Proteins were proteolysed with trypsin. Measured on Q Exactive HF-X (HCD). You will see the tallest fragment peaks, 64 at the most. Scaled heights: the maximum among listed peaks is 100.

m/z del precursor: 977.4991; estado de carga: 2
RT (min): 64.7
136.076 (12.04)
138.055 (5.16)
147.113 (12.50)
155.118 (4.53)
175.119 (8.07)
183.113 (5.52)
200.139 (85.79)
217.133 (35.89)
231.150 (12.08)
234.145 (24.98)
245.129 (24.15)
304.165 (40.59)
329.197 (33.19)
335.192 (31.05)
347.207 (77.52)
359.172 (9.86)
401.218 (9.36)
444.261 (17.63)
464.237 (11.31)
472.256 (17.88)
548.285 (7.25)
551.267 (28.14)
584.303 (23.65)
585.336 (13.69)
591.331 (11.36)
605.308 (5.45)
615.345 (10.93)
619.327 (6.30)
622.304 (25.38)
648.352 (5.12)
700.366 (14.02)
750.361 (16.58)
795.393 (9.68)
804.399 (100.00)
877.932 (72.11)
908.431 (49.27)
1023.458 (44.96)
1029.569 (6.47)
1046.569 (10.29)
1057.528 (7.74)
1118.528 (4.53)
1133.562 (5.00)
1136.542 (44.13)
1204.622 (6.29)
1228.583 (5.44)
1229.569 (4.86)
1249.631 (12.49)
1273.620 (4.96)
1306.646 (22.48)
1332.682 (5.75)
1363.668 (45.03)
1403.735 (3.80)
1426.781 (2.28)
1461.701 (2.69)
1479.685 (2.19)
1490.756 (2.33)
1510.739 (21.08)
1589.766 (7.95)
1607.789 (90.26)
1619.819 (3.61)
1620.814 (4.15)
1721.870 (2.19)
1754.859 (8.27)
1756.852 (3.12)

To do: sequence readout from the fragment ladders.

The precursor, m/z 977.4991 with charge state 2+, has neutral mass 1952.984 Da.

y series, reading in from the C-terminus, initial value water plus a proton (19.018):
y1 147.113: +128.095 = K
y2 234.145: +87.032 = S
y3 335.192: +101.047 = T
y4 464.237: +129.045 = E
y5 551.267: +87.030 = S
y6 622.304: +71.037 = A
y7 750.361: +128.057 = Q
y9 908.431: +158.070 = a gap that fits A + S, or G + T (order open)
y10 1023.458: +115.027 = D
y11 1136.542: +113.084 = L/I
y12 1249.631: +113.089 = L/I
y13 1306.646: +57.015 = G
y14 1363.668: +57.022 = G
y15 1510.739: +147.071 = F
y16 1607.789: +97.050 = P
y17 1754.859: +147.070 = F
The gap from the last y ion to the whole peptide (MH+) is 199.13, which corresponds to a gap that fits A + K (order open)

Starting from a proton (1.007), the b series reads from the N-terminus:
b2 200.139: +199.132 = a gap that fits A + K (order open)
b3 347.207: +147.068 = F
b4 444.261: +97.054 = P
b5 591.331: +147.070 = F
b6 648.352: +57.021 = G
b 1046.569: +398.217 = an unread stretch
b 1332.682: +286.113 = an unread stretch
b 1403.735: +71.053 = A
b 1490.756: +87.021 = S

So far the sequence reads <gap 199.132>FPFGGLLD<gap 158.070>QASETSK, with masses in place of the unread parts. I and L are not distinguished.

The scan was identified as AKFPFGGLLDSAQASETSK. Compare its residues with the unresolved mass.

AK weighs 199.132, for the gap of 199.132.
SA weighs 158.069, for the gap of 158.070.
Calculated mass 1952.984 Da; observed 1952.984 Da.

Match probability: 99%
Matched peaks:
147.113	y1
183.113	b2-NH3
200.139	b2
217.133	int(FP-CO)
234.145	y2
245.129	int(FP)
329.197	b3-H2O
335.192	y3
347.207	b3
359.172	int(PFGG)
444.261	b4
464.237	y4
472.256	int(PFGGL)
551.267	y5
585.336	int(PFGGLL)
591.331	b5
622.304	y6
648.352	b6
750.361	y7
795.393	y16-H2O++
804.399	y16++
877.932	y17++
908.431	y9
1023.458	y10
1046.569	b10
1118.528	y11-H2O
1136.542	y11
1249.631	y12
1306.646	y13
1332.682	b13
1363.668	y14
1403.735	b14
1490.756	b15
1510.739	y15
1589.766	y16-H2O
1607.789	y16
1619.819	b16
1620.814	b16 iso1
1754.859	y17